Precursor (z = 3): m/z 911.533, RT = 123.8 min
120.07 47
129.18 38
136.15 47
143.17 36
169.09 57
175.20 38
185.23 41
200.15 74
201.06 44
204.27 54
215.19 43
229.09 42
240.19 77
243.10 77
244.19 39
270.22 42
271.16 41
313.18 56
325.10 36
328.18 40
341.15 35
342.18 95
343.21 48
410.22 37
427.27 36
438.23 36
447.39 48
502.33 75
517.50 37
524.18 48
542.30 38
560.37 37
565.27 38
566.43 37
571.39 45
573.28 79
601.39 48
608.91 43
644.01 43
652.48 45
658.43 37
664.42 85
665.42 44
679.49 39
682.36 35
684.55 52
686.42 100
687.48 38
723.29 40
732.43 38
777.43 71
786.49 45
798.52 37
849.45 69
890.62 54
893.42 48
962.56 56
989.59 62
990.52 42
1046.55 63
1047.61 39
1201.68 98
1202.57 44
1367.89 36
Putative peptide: LLNSHVLIVGLGGLGSPAALYLAGAGIGK picked at isotope +1 90%
Modifications: none
Calculated mass: 2730.5796 Da
Observed mass: 2731.577 Da (M+1 peak)
Order taken from the database: L1-N3, S4-H5, L11-G12, G13-S16, P17-A19, G24-I27, G28-K29
Fragment ions:
204.27,y(2)
502.33,y(6)
573.28,y(7)
686.42,y(8)
849.45,y(9)
962.56,y(10)
1201.68,y(13)
341.15,b(3)
565.27,b(5)
664.42,b(6)
777.43,b(7)
890.62,b(8)
989.59,b(9)
1046.55,b(10)
608.91,b(12)++
427.27,y(5)-H2O
410.22,b(4)-H2O
313.18,a(3)
136.15,Y immonium
665.42,b(6) isotope
687.48,y(8) isotope
990.52,b(9) isotope
1047.61,b(10) isotope
1202.57,y(13) isotope

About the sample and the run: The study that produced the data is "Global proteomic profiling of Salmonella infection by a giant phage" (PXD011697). Sample details: organism: Salmonella enterica serovar Typhimurium; material: cells; medium: M9CA medium with glucose. The digestion used trypsin. Measured on Orbitrap Fusion Lumos. Fragments were measured at unit resolution, so match them within 0.5 m/z.